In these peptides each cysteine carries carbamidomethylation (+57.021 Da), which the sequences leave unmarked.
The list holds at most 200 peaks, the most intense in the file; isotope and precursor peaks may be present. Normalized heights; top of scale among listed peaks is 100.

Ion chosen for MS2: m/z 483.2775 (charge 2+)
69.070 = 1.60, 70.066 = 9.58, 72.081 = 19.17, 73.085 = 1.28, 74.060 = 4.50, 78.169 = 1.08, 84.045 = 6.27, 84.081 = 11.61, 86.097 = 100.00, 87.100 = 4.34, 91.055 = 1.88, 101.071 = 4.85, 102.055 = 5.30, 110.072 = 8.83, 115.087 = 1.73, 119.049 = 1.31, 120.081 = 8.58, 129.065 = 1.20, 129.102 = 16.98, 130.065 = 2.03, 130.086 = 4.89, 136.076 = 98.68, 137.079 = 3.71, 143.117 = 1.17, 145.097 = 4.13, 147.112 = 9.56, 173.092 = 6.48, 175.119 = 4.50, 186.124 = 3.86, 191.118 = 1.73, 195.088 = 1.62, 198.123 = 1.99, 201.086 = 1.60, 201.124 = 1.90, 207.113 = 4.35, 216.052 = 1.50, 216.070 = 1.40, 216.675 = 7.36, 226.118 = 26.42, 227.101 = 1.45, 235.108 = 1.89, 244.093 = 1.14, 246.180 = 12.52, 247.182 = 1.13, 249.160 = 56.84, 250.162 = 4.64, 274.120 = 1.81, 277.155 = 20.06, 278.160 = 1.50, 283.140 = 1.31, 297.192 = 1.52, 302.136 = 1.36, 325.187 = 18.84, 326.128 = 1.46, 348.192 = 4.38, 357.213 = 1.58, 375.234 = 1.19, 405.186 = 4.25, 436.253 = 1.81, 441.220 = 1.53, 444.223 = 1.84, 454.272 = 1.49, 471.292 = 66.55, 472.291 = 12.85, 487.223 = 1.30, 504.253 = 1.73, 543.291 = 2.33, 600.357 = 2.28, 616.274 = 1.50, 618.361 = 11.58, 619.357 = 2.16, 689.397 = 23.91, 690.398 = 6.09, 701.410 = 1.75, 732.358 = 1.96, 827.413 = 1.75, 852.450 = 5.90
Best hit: LYAFPQVK, probability 0.99
PTMs: none
Share of listed intensity explained: 84%
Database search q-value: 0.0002
Source protein: Glucokinase (IGS65_005220, A0AAX1JZK8)
Taxon: Streptococcus mutans
Observed mass: 964.540 Da
Order not shown by the fragments: L1-Y2, P5-Q6
Interpreted peaks: 86.097 (immonium L/I) | 136.076 (immonium Y) | 471.292 (y4) | 249.160 (a2) | 226.118 (PQ internal) | 689.397 (y6) | 277.155 (b2) | 72.081 (immonium V) | 325.187 (PQV internal) | 129.102 (y1-H2O) | 472.291 (y4 iso1) | 246.180 (y2) | 84.081 (immonium K-NH3) | 618.361 (y5) | 70.066 (immonium P) | 147.112 (y1) | 120.081 (immonium F) | 84.045 (immonium Q-NH3) | 690.398 (y6 iso1) | 130.086 (y1-NH3) | 101.071 (immonium Q) | 250.162 (a2 iso1) | 348.192 (b3) | 207.113 (YA-CO internal) | 87.100 (immonium L/I iso1) | 137.079 (immonium Y iso1) | 198.123 (PQ-CO internal) | 235.108 (YA internal) | 444.223 (AFPQ internal) | 357.213 (y3-NH3) | 278.160 (b2 iso1) | 73.085 (immonium V iso1) | 247.182 (y2 iso1)

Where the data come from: Biological source: Streptococcus mutans serotype C. Experimental condition: material: cytoplasmic membrane; medium: Terleckyj defined medium; genotype: sfp deletion. For digestion, trypsin was used. The data come from Q Exactive HF.